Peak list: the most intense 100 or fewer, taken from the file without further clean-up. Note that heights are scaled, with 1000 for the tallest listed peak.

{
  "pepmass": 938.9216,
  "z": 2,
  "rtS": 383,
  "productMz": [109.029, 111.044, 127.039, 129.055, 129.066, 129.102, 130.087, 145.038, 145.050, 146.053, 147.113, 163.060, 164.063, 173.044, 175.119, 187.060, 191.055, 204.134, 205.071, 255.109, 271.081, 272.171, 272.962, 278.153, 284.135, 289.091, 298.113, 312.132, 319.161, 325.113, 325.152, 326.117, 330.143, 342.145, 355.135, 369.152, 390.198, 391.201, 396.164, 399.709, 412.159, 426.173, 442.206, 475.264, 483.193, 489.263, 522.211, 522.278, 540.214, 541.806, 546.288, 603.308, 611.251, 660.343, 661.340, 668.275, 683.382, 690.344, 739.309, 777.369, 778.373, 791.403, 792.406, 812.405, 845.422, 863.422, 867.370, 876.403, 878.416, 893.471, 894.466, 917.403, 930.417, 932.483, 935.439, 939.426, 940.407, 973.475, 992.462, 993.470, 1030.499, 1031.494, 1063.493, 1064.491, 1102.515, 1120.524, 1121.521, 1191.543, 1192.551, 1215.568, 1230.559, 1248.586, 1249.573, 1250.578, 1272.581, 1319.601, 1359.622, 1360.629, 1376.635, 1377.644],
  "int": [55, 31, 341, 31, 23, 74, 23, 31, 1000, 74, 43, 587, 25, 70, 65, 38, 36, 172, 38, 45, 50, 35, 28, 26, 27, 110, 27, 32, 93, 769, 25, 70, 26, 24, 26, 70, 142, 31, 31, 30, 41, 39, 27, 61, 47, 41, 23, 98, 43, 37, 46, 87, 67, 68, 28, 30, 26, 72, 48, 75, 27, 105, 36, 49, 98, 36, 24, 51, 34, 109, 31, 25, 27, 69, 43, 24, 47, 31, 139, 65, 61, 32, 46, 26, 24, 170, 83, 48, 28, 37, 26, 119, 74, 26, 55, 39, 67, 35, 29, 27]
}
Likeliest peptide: GASGGGGGGAGAGAGGTSSGGVADGK
Assignment confidence: very strong
Calculated mass: 1875.8307 Da | Bond coverage: 20 of 25 | Protein's organism: Chlamydomonas reinhardtii | Observed mass: 1875.829 Da
Peaks accounted for: y1 at 147.113, y2 at 204.134, y3 at 319.161, y4 at 390.198, y5 at 489.263, y6 at 546.288, y7 at 603.308, y8 at 690.344, y9 at 777.369, y10 at 878.416, y11 at 935.439, y12 at 992.462, y13 at 1063.493, y14 at 1120.524, y15 at 1191.543, y16 at 1248.586, y17 at 1319.601, y18 at 1376.635, b2 at 129.066, b5 at 330.143, y1-H2O at 129.102, y1-NH3 at 130.087, y14-H2O at 1102.515, y16-H2O at 1230.559, y18-NH3 at 1359.622, b4-H2O at 255.109, b5-H2O at 312.132, b6-H2O at 369.152, b7-H2O at 426.173, b8-H2O at 483.193, b9-H2O at 540.214, b10-H2O at 611.251, b11-H2O at 668.275, b12-H2O at 739.309, b14-H2O at 867.370, precursor-NH3²⁺ at 930.417, y4 M+1 at 391.201, y9 M+1 at 778.373, y12 M+1 at 993.470, y13 M+1 at 1064.491, y14 M+1 at 1121.521, y15 M+1 at 1192.551, y18-NH3 M+1 at 1360.629, y18 M+1 at 1377.644

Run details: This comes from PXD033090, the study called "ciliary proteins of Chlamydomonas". In terms of species, the sample is from Chlamydomonas reinhardtii. The sample: strain: 21gr (CC-1690, mt+); genotype: wild type; material: cilia. Proteolytic enzyme: trypsin. Acquisition: HCD on Q Exactive HF.